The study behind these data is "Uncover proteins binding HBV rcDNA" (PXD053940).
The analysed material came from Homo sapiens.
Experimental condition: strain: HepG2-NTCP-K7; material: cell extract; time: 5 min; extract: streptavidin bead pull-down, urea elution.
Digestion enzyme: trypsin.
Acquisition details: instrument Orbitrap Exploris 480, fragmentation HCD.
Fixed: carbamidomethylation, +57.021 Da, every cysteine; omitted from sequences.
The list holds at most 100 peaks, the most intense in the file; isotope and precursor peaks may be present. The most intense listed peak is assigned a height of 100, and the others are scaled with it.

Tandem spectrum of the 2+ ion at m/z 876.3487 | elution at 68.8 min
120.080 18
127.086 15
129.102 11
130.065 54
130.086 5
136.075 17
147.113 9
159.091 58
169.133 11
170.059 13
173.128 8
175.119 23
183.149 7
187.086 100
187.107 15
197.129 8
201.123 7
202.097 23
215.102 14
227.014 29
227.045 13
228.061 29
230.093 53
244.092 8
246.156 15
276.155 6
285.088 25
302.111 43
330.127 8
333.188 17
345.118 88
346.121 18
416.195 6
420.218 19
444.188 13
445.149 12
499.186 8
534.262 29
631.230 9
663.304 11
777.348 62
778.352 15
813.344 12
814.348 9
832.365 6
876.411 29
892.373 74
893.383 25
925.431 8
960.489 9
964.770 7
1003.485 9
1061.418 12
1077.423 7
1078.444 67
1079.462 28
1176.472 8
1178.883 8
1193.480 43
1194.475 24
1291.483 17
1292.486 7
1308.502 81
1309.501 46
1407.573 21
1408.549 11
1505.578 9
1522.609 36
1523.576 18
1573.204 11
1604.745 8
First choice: (carb)-WDVDDWDNENSSAR, probability 0.85
Precursor mass error: +0.5 ppm
Explained intensity: 63%
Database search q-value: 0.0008
Species: Homo sapiens
Stretches of unproven order: none
Explained peaks:
- y1, 175.119
- y2, 246.156
- y3, 333.188
- y4, 420.218
- y5, 534.262
- y6, 663.304
- y7, 777.348
- y8, 892.373
- y9, 1078.444
- y10, 1193.480
- y11, 1308.502
- y12, 1407.573
- y13, 1522.609
- b1, 230.093
- b2, 345.118
- b3, 444.188
- y9-NH3, 1061.418
- y11-NH3, 1291.483
- y13-NH3, 1505.578
- a1, 202.097
- a3, 416.195
- int DV-CO, 187.107
- int DV, 215.102
- int NE, 244.092
- int DW, 302.111
- int DVD, 330.127
- Imm-W, 159.091
- b2+i, 346.121
- y7+i, 778.352
- y8+i, 893.383
- y10+i, 1194.475
- y11-NH3+i, 1292.486
- y11+i, 1309.501